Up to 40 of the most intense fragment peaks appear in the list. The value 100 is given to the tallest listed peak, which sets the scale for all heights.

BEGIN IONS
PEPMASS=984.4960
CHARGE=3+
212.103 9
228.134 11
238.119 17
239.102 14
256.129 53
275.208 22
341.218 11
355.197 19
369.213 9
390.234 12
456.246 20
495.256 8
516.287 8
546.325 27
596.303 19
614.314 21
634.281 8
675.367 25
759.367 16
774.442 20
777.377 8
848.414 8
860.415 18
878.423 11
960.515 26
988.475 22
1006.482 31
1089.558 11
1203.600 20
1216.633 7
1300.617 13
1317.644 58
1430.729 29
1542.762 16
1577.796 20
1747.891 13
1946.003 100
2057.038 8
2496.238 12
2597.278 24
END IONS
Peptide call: [+57.0215]-TPVTGTYTQPTGLFINNEWVEGVDKK
ID confidence: 75%
Other candidates: none of these - 25%
Explained peaks: 228.134 [a2] | 238.119 [b2-H2O] | 256.129 [b2] | 275.208 [y2] | 355.197 [b3] | 369.213 [internal PTGL] | 390.234 [y3] | 456.246 [b4] | 495.256 [b5-H2O] | 546.325 [y5] | 596.303 [b6-H2O] | 614.314 [b6] | 675.367 [y6] | 759.367 [b7-H2O] | 774.442 [y7] | 777.377 [b7] | 860.415 [b8-H2O] | 878.423 [b8] | 960.515 [y8] | 988.475 [b9-H2O] | 1006.482 [b9] | 1089.558 [y9] | 1203.600 [y10] | 1300.617 [y11-NH3] | 1317.644 [y11] | 1430.729 [y12] | 1577.796 [y13] | 1747.891 [y15] | 1946.003 [y17] | 2057.038 [y18-NH3] | 2496.238 [y22] | 2597.278 [y23]

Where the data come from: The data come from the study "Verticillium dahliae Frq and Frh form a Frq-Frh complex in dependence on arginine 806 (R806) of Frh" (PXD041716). Species of origin: Verticillium dahliae JR2. Recorded for this sample: strain: JR2; material: mycelium; medium: simulated xylem medium; time: 2 days; extract: GFP pull-down eluate. Proteolysis was carried out with trypsin. For these measurements the instrument was Q Exactive HF. Note that fragments of known charge are reported as if singly charged.